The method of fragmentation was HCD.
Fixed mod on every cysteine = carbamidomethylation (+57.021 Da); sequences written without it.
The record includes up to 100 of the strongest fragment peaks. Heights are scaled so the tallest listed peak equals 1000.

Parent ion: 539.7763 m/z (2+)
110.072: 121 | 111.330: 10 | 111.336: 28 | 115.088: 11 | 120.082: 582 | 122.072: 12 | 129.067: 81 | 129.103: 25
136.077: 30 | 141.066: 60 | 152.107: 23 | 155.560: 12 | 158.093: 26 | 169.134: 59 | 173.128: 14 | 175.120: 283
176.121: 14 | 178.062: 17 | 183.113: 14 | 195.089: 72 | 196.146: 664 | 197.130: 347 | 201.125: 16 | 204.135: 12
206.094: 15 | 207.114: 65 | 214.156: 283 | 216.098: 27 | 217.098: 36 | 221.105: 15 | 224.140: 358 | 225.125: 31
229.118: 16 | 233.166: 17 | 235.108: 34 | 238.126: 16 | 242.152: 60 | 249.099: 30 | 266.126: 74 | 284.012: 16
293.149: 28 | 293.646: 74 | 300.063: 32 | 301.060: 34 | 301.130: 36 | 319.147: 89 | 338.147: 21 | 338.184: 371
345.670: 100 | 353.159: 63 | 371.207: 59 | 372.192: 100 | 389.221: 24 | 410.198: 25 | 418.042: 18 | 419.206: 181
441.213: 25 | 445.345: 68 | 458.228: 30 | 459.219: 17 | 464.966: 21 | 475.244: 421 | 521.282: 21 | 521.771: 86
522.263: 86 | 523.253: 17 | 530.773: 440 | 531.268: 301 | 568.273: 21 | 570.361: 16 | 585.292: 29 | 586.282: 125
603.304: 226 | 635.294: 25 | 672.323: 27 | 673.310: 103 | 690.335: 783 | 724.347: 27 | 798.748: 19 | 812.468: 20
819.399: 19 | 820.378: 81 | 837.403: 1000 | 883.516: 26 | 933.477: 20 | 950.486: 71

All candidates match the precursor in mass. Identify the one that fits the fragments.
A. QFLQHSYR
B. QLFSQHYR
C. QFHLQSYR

B, QLFSQHYR.

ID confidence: firm
Peak identities:
  837.403 y6
  690.335 y5
  120.082 imm F
  530.773 parent-H2O++
  475.244 y3
  338.184 y2
  224.140 b2-H2O
  531.268 parent-NH3++
  175.120 y1
  214.156 a2
  603.304 y4
  419.206 y6++
  586.282 y4-NH3
  110.072 imm H
  673.310 y5-NH3
  372.192 b3-NH3
  345.670 y5++
  820.378 y6-NH3
  293.646 y4-NH3++
  266.126 internal QH
  950.486 y7
  207.114 internal FS-CO
  353.159 internal SQH
  242.152 b2
  371.207 b3-H2O
  217.098 internal FS-H2O
  301.130 internal HY
  235.108 internal FS
  225.125 b2-NH3
  136.077 imm Y
  585.292 y4-H2O
  216.098 internal SQ
  724.347 b6-NH3
  672.323 y5-H2O
  158.093 y1-NH3
  410.198 y6-H2O++
  389.221 b3
  819.399 y6-H2O